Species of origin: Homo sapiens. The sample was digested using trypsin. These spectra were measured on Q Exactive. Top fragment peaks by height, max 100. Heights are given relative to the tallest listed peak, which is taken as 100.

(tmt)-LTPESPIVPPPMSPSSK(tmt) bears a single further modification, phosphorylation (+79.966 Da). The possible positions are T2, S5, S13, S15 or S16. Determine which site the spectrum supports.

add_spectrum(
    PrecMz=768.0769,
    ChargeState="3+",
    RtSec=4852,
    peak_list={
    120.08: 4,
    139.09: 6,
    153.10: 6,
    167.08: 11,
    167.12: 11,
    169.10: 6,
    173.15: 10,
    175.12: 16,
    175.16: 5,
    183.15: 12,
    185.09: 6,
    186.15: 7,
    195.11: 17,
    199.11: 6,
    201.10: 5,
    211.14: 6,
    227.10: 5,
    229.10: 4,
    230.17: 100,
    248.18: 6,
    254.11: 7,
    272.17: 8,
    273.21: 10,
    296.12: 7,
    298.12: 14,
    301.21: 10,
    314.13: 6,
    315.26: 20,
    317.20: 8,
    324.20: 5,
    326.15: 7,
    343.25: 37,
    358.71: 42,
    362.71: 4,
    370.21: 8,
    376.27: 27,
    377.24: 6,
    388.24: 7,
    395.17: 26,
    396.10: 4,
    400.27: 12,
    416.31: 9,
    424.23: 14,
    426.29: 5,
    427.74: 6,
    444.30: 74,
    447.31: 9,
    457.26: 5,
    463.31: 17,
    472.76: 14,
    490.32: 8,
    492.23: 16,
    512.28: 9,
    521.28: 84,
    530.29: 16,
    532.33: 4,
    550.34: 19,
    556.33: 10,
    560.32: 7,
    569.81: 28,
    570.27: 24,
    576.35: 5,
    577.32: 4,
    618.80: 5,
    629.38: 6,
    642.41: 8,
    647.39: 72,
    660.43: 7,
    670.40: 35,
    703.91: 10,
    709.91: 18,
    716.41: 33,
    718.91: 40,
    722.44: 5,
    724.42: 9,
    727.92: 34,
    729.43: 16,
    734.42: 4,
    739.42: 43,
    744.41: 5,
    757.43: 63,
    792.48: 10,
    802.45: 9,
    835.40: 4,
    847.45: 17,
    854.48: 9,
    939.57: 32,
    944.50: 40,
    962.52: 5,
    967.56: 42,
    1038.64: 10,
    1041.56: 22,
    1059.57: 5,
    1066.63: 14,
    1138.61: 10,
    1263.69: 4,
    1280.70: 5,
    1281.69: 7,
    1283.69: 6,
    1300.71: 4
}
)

The residue carrying it is S13: (tmt)-LTPESPIVPPPMS(ph)PSSK(tmt). The fragment evidence, y4^2 at 324.20, y3 at 550.34 and y4 at 647.39, agrees with S13 but not with S15. The site that agrees with y2 at 463.31, y3 at 550.34 and y4 at 647.39 is S13 and not S16. y8^2 at 570.27, b5 at 757.43 and b7 at 967.56 can be matched with the modification on S13, but not with it on S5.

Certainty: 99%
Identified fragments:
230.17 → intact tag
521.28 → y8-98^2
444.30 → b2
647.39 → y4
757.43 → b5
739.42 → b5-18
358.71 → y5-98^2
967.56 → b7
944.50 → y7-98
343.25 → b1
670.40 → b4
716.41 → y5-98
939.57 → a7
569.81 → y9-98^2
376.27 → y1
570.27 → y8^2
1041.56 → y8-98
315.26 → a1
550.34 → y3
847.45 → y6-98
463.31 → y2
195.11 → internal PP
729.43 → a5
1066.63 → b8
424.23 → y6-98^2
472.76 → y7-98^2
183.15 → internal PI-28
167.12 → internal PP-28
167.08 → internal SP-18
1138.61 → y9-98
1038.64 → a8
416.31 → a2
854.48 → b6
724.42 → y12-98^2
296.12 → internal PES-18
326.15 → internal PPM
199.11 → internal TP
314.13 → internal PES
211.14 → internal PI
185.09 → internal SP
629.38 → y4-18
201.10 → internal PM-28
227.10 → internal PE
426.29 → b2-18
324.20 → y4^2
618.80 → y9^2
229.10 → internal PM
532.33 → y3-18
396.10 → internal PMS(ph)